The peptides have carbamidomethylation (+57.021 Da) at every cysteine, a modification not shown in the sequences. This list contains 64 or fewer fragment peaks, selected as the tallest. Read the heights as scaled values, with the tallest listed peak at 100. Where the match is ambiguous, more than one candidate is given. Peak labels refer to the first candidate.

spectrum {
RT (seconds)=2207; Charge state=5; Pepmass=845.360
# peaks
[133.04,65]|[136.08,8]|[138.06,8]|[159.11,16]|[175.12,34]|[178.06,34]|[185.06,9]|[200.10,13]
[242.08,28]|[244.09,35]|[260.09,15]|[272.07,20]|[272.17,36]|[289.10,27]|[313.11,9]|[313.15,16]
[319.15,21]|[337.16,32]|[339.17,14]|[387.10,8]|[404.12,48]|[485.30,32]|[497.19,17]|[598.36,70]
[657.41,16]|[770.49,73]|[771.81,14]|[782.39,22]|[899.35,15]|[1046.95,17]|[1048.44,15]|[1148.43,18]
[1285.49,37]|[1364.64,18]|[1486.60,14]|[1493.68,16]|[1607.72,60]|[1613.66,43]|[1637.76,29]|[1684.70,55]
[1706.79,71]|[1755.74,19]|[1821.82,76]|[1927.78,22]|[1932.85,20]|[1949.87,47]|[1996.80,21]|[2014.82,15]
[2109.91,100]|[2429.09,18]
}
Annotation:
175.12 y1
272.17 y2
485.30 y4
1364.64 y11
1493.68 y12
1607.72 y13
1706.79 y14
1821.82 y15
1949.87 y16
2109.91 y17
200.10 b2
337.16 b3
497.19 b4
1148.43 b10
1285.49 b11
771.81 b14²⁺
1613.66 b15
1684.70 b16
1755.74 b17
1927.78 b19
2014.82 b20
782.39 y7-NH3
1932.85 y16-NH3
1046.95 y17-NH3²⁺
319.15 b3-H2O
1996.80 b20-H2O
1048.44 b21-H2O²⁺
242.08 int(GDS-H2O)
244.09 int(QD)
260.09 int(GDS)
289.10 int(CQ)
404.12 int(CQD)
133.04 imm C(cam)
136.08 imm Y
ID: AQHCSCEAGFHLSGAAAGDSVCQDVNECELYGQEGRPR (confidence 99%)
Monoisotopic mass: 4221.7746 Da
Source protein: Fibulin-7 (FBLN7, F6WD07)
Position in protein: 229-266
Protein's organism: Equus caballus
Residues whose order the peaks leave open: A1-Q2, S5-F10, L12-G14, G18-D19, C28-E34, G35-R36

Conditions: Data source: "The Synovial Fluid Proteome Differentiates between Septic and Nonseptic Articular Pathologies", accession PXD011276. The sample is from Equus caballus. Recorded for this sample: material: synovial fluid; health: osteochondrosis; extract: ProteoMiner low-abundance protein enrichment, on-bead tryptic digest. The peptides result from digestion with trypsin. Tandem mass spectra were obtained on Q Exactive.